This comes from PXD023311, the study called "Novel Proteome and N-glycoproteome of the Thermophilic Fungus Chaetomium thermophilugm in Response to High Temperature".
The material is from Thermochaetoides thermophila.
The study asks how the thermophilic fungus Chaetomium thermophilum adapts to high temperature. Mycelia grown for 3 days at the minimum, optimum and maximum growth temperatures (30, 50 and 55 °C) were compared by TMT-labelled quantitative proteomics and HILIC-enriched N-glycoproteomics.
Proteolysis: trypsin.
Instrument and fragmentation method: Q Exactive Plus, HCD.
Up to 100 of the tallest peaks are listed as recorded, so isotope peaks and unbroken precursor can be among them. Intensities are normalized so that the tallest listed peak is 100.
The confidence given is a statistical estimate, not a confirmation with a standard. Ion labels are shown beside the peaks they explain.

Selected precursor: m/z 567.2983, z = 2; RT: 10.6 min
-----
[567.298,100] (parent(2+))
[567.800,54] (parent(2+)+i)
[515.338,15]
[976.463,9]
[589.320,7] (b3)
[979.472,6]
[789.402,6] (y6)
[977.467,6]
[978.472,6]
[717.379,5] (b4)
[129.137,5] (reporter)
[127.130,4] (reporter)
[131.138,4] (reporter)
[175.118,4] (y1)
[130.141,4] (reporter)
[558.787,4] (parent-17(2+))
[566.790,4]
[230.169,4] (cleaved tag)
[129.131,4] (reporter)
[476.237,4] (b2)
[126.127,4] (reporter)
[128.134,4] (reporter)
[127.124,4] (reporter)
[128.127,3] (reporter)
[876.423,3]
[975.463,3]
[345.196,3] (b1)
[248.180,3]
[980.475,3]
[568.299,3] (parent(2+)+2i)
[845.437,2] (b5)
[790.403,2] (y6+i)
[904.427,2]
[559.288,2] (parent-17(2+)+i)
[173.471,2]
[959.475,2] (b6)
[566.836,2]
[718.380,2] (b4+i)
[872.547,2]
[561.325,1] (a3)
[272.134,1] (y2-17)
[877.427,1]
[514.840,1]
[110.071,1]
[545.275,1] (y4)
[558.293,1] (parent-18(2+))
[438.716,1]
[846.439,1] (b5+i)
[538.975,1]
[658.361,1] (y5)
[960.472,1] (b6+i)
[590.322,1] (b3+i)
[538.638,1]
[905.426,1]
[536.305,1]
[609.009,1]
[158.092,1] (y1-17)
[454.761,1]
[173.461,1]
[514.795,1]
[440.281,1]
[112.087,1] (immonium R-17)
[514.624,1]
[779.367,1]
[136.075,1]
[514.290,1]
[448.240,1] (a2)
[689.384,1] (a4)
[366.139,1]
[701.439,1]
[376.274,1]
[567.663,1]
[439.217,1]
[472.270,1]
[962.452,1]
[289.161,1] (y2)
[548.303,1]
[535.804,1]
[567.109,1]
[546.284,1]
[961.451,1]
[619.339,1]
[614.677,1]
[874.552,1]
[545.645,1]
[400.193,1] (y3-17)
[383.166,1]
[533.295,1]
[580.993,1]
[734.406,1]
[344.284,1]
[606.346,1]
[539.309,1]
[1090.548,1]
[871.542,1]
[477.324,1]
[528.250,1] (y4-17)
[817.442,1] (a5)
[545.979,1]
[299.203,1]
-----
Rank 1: [TMT6plex]-DMIQQNR 0.99
Mods: a TMT 6/10/11-plex tag on the N-terminus
Molecular formula: C43[13C]4H81N14[15N]O15S
Mass error: -3.6 ppm
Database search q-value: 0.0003
Protein match: Putative sequence-specific DNA binding protein (CTHT_0052380, G0SDN2)
Protein positions: 335-341
Residues whose order the peaks leave open: none